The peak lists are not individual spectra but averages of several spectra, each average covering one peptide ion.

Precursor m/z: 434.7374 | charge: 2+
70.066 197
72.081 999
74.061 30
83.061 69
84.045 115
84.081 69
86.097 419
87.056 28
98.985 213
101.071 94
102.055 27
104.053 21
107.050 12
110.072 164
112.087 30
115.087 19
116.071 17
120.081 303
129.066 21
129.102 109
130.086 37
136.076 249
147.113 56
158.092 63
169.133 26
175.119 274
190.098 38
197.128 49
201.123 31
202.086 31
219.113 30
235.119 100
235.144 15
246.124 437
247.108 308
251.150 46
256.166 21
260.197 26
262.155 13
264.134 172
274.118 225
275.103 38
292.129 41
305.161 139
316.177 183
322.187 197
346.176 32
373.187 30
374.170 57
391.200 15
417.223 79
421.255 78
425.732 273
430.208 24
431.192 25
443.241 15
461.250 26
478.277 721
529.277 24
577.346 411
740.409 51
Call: QYVGVFR
Confidence: almost certain, 99%
Modifications: none | Chemical formula: C41H61N11O10 | Protein: Tryptophan biosynthesis protein TrpCF (trpC, P00909) | Location: 307-313 | Order not fixed by the main ion series: none
Peak annotations: 72.081 (imm. V), 84.045 (imm. Q-NH3), 101.071 (a1), 112.087 (imm. R-NH3), 120.081 (imm. F), 136.076 (imm. Y), 158.092 (y1-NH3), 175.119 (y1), 256.166 (internal VGV), 264.134 (a2), 274.118 (b2-H2O), 275.103 (b2-NH3), 292.129 (b2), 305.161 (y2-NH3), 322.187 (y2), 373.187 (b3-H2O), 374.170 (b3-NH3), 391.200 (b3), 421.255 (y3), 425.732 (precursor-H2O++), 430.208 (b4-H2O), 431.192 (b4-NH3), 461.250 (y4-NH3), 478.277 (y4), 529.277 (b5-H2O), 577.346 (y5), 740.409 (y6)

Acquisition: The sample analysed here came from Escherichia coli. Method used for fragmentation: HCD.